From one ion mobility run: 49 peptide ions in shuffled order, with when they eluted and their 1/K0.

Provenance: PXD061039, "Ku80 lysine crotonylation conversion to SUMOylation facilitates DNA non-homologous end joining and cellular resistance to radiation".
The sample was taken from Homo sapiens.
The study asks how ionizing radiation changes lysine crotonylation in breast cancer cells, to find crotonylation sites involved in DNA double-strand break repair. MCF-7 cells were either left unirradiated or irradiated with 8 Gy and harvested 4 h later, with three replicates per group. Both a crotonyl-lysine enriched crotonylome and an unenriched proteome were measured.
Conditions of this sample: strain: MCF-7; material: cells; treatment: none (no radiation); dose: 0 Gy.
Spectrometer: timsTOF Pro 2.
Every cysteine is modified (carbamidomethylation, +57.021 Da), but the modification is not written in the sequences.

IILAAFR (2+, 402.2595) RT 37.0 min; 1/K0 = 0.766
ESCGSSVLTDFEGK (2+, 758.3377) RT 35.4 min; 1/K0 = 1.025
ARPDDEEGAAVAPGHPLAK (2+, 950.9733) RT 9.2 min; 1/K0 = 1.135
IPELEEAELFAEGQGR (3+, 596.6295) RT 60.7 min; 1/K0 = 0.896
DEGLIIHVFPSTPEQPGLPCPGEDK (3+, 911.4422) RT 66.8 min; 1/K0 = 0.986
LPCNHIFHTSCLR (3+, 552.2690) RT 17.2 min; 1/K0 = 0.818
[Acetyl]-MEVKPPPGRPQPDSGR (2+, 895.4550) RT 14.9 min; 1/K0 = 1.102
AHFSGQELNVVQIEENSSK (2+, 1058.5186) RT 34.6 min; 1/K0 = 1.203
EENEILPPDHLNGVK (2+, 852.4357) RT 28.4 min; 1/K0 = 1.080
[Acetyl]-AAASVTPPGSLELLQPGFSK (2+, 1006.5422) RT 77.2 min; 1/K0 = 1.285
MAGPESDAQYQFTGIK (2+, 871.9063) RT 36.8 min; 1/K0 = 1.099
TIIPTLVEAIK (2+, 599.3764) RT 61.6 min; 1/K0 = 0.919
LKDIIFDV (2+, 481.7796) RT 56.2 min; 1/K0 = 0.823
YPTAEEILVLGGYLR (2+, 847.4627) RT 78.7 min; 1/K0 = 1.101
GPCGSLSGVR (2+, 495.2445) RT 8.1 min; 1/K0 = 0.836
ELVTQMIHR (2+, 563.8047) RT 21.4 min; 1/K0 = 0.898
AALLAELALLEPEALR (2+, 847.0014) RT 84.8 min; 1/K0 = 1.167
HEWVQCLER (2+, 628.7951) RT 17.3 min; 1/K0 = 0.936
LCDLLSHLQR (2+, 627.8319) RT 32.7 min; 1/K0 = 0.977
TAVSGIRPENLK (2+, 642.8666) RT 12.6 min; 1/K0 = 0.987
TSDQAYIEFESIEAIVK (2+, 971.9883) RT 77.2 min; 1/K0 = 1.163
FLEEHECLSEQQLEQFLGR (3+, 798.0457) RT 62.4 min; 1/K0 = 0.936
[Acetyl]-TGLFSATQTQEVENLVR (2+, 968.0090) RT 72.8 min; 1/K0 = 1.219
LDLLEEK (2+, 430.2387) RT 26.2 min; 1/K0 = 0.811
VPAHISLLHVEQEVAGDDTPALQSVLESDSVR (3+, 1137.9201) RT 70.6 min; 1/K0 = 1.095
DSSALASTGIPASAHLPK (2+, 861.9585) RT 34.7 min; 1/K0 = 1.135
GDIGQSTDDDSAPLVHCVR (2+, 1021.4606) RT 23.8 min; 1/K0 = 1.179
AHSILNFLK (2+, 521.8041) RT 36.5 min; 1/K0 = 0.891
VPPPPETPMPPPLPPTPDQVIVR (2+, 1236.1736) RT 65.6 min; 1/K0 = 1.351
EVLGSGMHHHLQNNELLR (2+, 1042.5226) RT 17.6 min; 1/K0 = 1.203
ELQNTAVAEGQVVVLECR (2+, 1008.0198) RT 45.4 min; 1/K0 = 1.193
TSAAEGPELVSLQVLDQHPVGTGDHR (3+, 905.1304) RT 49.5 min; 1/K0 = 1.079
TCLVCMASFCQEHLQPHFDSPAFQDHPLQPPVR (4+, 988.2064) RT 59.8 min; 1/K0 = 1.123
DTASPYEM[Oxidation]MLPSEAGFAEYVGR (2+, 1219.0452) RT 71.9 min; 1/K0 = 1.283
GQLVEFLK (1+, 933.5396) RT 54.0 min; 1/K0 = 1.026
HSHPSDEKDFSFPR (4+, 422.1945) RT 8.8 min; 1/K0 = 0.764
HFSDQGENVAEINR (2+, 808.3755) RT 12.5 min; 1/K0 = 1.043
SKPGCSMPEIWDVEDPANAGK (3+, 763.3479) RT 45.4 min; 1/K0 = 0.911
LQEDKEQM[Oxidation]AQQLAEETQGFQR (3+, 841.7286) RT 29.5 min; 1/K0 = 0.942
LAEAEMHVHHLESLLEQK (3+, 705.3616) RT 35.6 min; 1/K0 = 0.941
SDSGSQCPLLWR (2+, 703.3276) RT 35.8 min; 1/K0 = 0.968
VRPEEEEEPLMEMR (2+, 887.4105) RT 27.7 min; 1/K0 = 1.109
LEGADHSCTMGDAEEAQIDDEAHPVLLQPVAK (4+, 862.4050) RT 44.7 min; 1/K0 = 1.034
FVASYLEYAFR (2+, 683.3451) RT 63.3 min; 1/K0 = 0.995
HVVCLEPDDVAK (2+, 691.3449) RT 17.5 min; 1/K0 = 1.032
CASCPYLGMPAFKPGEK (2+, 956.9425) RT 37.0 min; 1/K0 = 1.169
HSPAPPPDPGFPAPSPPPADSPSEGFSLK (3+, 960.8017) RT 50.1 min; 1/K0 = 1.021
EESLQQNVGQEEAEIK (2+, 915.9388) RT 27.3 min; 1/K0 = 1.130
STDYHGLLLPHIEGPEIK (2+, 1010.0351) RT 49.2 min; 1/K0 = 1.203